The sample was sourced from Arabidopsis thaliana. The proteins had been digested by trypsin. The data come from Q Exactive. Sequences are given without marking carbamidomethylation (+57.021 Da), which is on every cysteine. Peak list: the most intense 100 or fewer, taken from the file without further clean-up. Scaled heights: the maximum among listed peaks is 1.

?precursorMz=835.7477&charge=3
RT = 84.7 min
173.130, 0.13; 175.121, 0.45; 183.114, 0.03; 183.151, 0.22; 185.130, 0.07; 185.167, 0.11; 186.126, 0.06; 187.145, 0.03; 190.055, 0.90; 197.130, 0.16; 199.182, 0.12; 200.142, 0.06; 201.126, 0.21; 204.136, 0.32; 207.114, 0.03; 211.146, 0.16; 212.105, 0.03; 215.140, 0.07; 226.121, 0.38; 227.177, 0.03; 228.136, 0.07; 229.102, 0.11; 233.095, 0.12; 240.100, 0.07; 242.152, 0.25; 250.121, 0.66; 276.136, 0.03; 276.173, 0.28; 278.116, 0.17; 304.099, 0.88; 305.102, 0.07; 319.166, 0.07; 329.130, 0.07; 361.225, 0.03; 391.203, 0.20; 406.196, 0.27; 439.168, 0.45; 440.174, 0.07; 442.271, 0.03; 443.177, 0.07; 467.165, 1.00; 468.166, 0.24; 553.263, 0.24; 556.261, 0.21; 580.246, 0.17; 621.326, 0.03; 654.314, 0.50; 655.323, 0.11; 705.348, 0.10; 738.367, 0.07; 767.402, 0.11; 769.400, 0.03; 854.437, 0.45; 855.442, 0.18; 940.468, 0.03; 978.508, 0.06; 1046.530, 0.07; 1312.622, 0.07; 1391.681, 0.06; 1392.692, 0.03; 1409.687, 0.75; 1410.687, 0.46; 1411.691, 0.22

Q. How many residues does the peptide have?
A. It contains 22 residues.

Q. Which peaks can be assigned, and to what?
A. 204.136 y2 +GK, 319.166 y3 +D, 406.196 y4 +S, 553.263 y5 +F, 654.314 y6 +T, 767.402 y7 +I, 854.437 y8 +S, 1312.622 y12, 1409.687 y13 +P, 705.348 y13++, 769.400 y14++ +K, 190.055 b1 +(ac)-M(ox), 304.099 b2 +N, 467.165 b3 +Y, 580.246 b4 +L, 186.126 y2-H2O, 1391.681 y13-H2O, 240.100 b2-CH4SO, 439.168 a3, 173.130 int(IS-CO), 183.114 int(IS-H2O), 187.145 int(IT-CO), 197.130 int(IT-H2O), 199.182 int(LL-CO), 200.142 int(NI-CO), 201.126 int(IS), 215.140 int(IT), 227.177 int(LL), 228.136 int(NI), 242.152 int(LGA), 250.121 int(NY-CO), 276.136 int(GAF), 276.173 int(FK), 278.116 int(NY), 329.130 int(PAC), 391.203 int(NYL), 443.177 int(PACN), 556.261 int(PACNI), 305.102 b2 M+1, 440.174 a3 M+1, 468.166 b3 M+1, 655.323 y6 M+1, 855.442 y8 M+1, 1392.692 y13-H2O M+1, 1410.687 y13 M+1, 1411.691 y13 M+2

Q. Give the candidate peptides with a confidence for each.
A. (ac)-M(ox)NYLLGAFKPACNISITFSDGK
Confidence: high, 90%

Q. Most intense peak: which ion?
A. The signal at m/z 467.165 is annotated b3: the first 3 residues (MNY), charge 1+.